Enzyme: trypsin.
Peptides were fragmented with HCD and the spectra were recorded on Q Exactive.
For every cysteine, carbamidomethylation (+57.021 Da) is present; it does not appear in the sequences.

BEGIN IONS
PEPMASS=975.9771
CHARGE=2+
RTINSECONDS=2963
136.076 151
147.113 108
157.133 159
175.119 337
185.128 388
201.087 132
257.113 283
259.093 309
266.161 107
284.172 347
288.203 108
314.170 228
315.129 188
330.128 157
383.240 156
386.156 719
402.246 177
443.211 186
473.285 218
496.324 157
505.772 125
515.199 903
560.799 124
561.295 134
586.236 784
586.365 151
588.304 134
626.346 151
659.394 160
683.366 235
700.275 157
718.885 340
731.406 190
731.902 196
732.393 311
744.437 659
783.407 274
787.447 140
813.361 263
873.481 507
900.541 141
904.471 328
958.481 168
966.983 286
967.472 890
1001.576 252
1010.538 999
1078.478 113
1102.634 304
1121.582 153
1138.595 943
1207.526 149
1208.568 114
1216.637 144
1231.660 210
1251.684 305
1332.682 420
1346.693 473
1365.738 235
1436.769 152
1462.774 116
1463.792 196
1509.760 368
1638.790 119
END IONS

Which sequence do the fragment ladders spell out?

Given a precursor m/z of 975.9771 and a charge of 2+, the neutral mass equals 1949.940 Da.

Start at 19.018 (water plus a proton) and follow the y series from the C-terminus:
y1 175.119: +156.101 = R
y2 288.203: +113.084 = L/I
y3 402.246: +114.043 = N
y4 473.285: +71.039 = A
y5 586.365: +113.080 = L/I
y7 744.437: +158.072 = maybe A + S, or G + T; order not shown
y8 873.481: +129.044 = E
y9 1010.538: +137.057 = H
y10 1138.595: +128.057 = Q
y11 1251.684: +113.089 = L/I
y12 1365.738: +114.054 = N
y13 1436.769: +71.031 = A
Subtracting the last y ion from MH+: 514.18 = a stretch that the mass alone does not identify

For the b series, read from the N-terminus and start from a proton (1.007):
b2 257.113: +256.106 = possibly Q + Q
b3 386.156: +129.043 = E
b4 515.199: +129.043 = E
b5 586.236: +71.037 = A
b6 700.275: +114.039 = N
b7 813.361: +113.086 = L/I
b9 1078.478: +265.117 = maybe H + Q; order not shown
b10 1207.526: +129.048 = E

These steps get as far as <256.106>EEANLQHE<158.072>LANLR, leaving the gaps open. Leu and Ile weigh the same, so both are written L.

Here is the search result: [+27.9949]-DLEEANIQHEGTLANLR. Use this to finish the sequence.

256.106 Da is [+27.9949]-DL, whose residues add up to 256.106.
158.072 Da is GT, whose residues add up to 158.069.
Its calculated mass is 1949.944 Da, and the precursor gives 1949.940.

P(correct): 90%
Labelled peaks: 157.133 int(LA-CO), 175.119 y_1, 185.128 int(LA), 201.087 int(EA), 257.113 b_2, 259.093 int(EE), 288.203 y_2, 315.129 int(EAN), 330.128 int(EEA), 386.156 b_3, 402.246 y_3, 443.211 int(LEEA), 473.285 y_4, 505.772 y_9²⁺, 515.199 b_4, 560.799 y_10-H2O²⁺, 561.295 y_10-NH3²⁺, 586.236 b_5, 586.365 y_5, 626.346 y_11²⁺, 683.366 y_12²⁺, 700.275 b_6, 718.885 y_13²⁺, 744.437 y_7, 783.407 y_14²⁺, 813.361 b_7, 873.481 y_8, 904.471 y_16²⁺, 966.983 precursor-H2O²⁺, 967.472 precursor-NH3²⁺, 1010.538 y_9, 1078.478 b_9, 1121.582 y_10-NH3, 1138.595 y_10, 1207.526 b_10, 1251.684 y_11, 1365.738 y_12, 1436.769 y_13